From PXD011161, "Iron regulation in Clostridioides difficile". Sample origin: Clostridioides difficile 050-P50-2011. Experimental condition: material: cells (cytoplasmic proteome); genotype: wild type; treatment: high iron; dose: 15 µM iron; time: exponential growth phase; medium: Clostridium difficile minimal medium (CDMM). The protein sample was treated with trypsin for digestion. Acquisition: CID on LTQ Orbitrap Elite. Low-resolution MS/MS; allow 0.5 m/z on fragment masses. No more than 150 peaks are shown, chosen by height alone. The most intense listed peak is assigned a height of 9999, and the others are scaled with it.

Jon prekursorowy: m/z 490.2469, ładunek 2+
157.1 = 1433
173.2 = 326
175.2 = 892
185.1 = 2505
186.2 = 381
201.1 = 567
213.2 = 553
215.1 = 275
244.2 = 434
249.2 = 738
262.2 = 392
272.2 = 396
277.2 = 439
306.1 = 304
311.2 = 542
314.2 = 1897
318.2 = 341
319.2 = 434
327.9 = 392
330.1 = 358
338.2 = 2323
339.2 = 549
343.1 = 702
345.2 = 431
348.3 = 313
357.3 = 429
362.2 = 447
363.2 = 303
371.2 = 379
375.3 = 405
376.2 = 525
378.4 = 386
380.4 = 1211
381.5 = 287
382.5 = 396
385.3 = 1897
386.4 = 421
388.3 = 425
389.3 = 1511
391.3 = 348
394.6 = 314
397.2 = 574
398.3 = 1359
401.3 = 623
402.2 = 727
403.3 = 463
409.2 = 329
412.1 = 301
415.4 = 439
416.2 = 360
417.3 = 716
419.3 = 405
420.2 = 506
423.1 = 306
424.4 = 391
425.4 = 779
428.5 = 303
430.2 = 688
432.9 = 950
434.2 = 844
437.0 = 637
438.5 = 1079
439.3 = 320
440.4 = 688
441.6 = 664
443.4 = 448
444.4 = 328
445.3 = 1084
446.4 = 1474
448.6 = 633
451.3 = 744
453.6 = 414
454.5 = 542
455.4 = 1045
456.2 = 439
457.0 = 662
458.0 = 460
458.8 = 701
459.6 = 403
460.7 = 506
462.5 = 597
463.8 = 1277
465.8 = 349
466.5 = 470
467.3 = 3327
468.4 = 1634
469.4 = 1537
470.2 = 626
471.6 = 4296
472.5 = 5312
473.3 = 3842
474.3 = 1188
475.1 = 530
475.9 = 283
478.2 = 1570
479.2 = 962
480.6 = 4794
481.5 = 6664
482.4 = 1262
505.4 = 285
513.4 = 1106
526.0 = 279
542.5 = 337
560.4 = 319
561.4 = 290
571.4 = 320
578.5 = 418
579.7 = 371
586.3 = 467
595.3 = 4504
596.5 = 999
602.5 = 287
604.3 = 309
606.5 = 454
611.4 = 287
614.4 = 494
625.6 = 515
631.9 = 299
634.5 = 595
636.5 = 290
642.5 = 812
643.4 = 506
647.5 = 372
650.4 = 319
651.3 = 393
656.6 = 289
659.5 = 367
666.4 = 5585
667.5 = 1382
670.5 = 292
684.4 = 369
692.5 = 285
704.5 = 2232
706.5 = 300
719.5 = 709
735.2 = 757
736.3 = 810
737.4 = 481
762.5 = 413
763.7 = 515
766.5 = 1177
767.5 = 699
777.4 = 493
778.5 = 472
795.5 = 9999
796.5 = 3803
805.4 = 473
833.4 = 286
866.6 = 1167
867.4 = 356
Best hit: LAEAQEYR
How sure: 99%
Modified residues: none
Molecular formula: C42H66N12O15
Calculated monoisotopic mass: 978.4771 Da
Error: +2.2 ppm
Bonds covered: 7 of 7
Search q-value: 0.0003
Observed mass: 978.479 Da
Residues the ladder does not order: none
Ion assignments:
795.5  y6
481.5  parent-H2O(2+)
666.4  y5
595.3  y4
796.5  y6 M+1
467.3  y3
185.1  b2
338.2  y2
314.2  b3
385.3  b4
157.1  y1-H2O or a2
667.5  y5 M+1
398.3  y6(2+)
866.6  y7
513.4  b5
596.5  y4 M+1
175.2  y1
805.4  b7
386.4  b4 M+1
867.4  y7 M+1